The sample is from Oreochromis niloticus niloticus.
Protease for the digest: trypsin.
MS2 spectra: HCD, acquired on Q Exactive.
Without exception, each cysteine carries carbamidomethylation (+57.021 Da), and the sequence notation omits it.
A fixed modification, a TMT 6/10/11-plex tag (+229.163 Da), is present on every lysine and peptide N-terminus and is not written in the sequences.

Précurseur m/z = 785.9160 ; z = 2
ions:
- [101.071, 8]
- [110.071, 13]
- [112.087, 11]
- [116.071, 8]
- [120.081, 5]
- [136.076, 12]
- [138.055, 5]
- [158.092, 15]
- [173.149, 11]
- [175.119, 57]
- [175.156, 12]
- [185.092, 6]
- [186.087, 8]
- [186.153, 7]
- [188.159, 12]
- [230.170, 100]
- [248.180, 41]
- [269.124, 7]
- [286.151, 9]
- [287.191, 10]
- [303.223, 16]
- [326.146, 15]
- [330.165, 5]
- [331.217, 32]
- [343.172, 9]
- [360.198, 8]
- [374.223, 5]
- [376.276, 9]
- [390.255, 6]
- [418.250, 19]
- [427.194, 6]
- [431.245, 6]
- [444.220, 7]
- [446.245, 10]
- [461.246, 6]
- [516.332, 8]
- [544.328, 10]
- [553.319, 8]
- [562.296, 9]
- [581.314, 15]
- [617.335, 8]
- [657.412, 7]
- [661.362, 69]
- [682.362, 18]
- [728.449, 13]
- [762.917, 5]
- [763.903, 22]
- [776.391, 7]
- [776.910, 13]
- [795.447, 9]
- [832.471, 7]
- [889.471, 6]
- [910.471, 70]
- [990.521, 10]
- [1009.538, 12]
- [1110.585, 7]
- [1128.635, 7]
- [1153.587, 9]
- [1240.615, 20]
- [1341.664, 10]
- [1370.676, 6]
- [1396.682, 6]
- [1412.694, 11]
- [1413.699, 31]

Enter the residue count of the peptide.
12 residues long.

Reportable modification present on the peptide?
No reportable modification.

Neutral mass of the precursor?
Mass (neutral) 1569.817 Da, computed as (m/z − 1.00728) × 2.

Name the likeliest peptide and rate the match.
TSYTLDVTTGQR (confident, 99%)

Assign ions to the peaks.
m/z 101.071: imm Q
m/z 112.087: imm R-NH3
m/z 136.076: imm Y
m/z 158.092: y1-NH3
m/z 175.119: y1
m/z 186.087: int GQ
m/z 230.170: tag ion
m/z 286.151: y2-NH3
m/z 303.223: a1
m/z 330.165: int TLD
m/z 331.217: b1
m/z 343.172: y3-NH3
m/z 360.198: y3
m/z 390.255: a2
m/z 418.250: b2
m/z 444.220: y4-NH3
m/z 461.246: y4
m/z 553.319: a3
m/z 562.296: y5
m/z 581.314: b3
m/z 661.362: y6
m/z 682.362: b4
m/z 776.391: y7
m/z 776.910: p-H2O++
m/z 795.447: b5
m/z 889.471: y8
m/z 910.471: b6
m/z 990.521: y9
m/z 1009.538: b7
m/z 1110.585: b8
m/z 1153.587: y10
m/z 1240.615: y11